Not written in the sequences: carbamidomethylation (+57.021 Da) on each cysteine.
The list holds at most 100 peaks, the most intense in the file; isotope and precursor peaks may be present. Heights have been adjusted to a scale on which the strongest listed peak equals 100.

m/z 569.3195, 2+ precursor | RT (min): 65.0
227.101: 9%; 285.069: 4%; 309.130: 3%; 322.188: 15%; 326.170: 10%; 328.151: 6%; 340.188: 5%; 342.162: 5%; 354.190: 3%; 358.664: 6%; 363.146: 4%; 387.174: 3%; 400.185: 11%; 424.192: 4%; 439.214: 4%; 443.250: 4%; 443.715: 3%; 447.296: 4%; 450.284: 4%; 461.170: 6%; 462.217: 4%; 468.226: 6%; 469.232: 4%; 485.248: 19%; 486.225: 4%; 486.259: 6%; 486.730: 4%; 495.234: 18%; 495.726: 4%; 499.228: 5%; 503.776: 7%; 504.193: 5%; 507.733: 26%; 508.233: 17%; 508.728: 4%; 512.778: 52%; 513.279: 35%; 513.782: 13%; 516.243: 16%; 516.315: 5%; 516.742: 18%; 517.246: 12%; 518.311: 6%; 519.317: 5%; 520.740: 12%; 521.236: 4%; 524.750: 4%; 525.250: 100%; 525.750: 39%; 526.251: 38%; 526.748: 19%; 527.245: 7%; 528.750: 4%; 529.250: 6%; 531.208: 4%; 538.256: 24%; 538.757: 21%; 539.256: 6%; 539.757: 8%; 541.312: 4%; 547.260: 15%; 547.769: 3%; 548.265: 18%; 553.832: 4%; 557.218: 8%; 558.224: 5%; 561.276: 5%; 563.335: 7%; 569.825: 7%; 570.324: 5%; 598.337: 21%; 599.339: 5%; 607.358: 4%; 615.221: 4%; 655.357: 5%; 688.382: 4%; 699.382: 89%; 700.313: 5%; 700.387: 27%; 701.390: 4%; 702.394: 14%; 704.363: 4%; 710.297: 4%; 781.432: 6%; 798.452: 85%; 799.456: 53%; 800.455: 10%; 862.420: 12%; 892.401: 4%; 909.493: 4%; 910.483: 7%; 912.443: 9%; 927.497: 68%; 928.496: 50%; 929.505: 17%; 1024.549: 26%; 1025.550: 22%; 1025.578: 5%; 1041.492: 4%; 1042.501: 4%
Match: IPEVTIYFR
Posterior probability: 99%
Error: +1.3 ppm; Intensity explained: 49%; Bonds covered: 7 of 8
Explained peaks: {"227.101": "PE internal", "322.188": "y2", "326.170": "PEV internal", "340.188": "b3", "443.250": "EVTI internal", "468.226": "y3-NH3", "469.232": "y3-NH3 13C", "485.248": "y3", "503.776": "y8-H2O 2+", "512.778": "y8 2+", "513.279": "y8 2+ 13C", "513.782": "y8 2+ 13C2", "598.337": "y4", "599.339": "y4 13C", "699.382": "y5", "700.387": "y5 13C", "701.390": "y5 13C2", "781.432": "y6-NH3", "798.452": "y6", "799.456": "y6 13C", "800.455": "y6 13C2", "909.493": "y7-H2O", "927.497": "y7", "928.496": "y7 13C", "929.505": "y7 13C2", "1024.549": "y8", "1025.550": "y8 13C"}

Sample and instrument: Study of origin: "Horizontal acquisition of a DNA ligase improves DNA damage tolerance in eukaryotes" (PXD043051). The sample was sourced from Adineta vaga. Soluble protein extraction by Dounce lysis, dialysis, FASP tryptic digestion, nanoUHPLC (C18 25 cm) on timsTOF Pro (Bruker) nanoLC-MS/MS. Digestion: trypsin. Run on timsTOF Pro.